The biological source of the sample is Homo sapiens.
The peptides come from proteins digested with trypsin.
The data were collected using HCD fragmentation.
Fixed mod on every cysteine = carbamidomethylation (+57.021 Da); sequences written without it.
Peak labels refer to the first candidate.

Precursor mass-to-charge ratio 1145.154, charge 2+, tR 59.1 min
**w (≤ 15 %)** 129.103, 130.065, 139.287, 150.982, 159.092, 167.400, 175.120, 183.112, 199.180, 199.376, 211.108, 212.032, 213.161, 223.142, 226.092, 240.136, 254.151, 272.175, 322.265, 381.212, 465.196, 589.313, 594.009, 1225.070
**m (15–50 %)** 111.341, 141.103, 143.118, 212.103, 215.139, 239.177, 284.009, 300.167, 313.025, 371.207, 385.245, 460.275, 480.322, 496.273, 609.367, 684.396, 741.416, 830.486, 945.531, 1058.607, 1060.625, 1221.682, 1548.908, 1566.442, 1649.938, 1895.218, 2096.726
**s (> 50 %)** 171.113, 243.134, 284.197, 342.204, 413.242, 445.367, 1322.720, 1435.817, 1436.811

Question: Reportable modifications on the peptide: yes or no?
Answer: Negative.

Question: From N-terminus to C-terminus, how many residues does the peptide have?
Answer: 20 residues.

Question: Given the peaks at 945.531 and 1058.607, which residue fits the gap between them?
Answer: With a residue mass of 113.084, leucine or isoleucine (L/I) matches the gap of 113.076.

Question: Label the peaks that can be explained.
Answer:
b4: 413.24
IE internal: 243.13
y12 M+1: 1436.81
y12: 1435.82
b3: 284.20
y11: 1322.72
VIE internal: 342.20
b2: 171.11
y10: 1221.68
y9: 1058.61
y8: 945.53
y13: 1548.91
y4: 460.28
a4: 385.25
a2: 143.12
TL internal: 215.14
y7: 830.49
y14: 1649.94
b7: 741.42
y5: 589.31
y1-H2O: 129.10
VI internal: 213.16

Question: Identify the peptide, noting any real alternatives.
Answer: AVIEVQTLITYIDLKEALEK
Probability correct: 0.99

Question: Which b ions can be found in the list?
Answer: b2, b3, b4 and b7.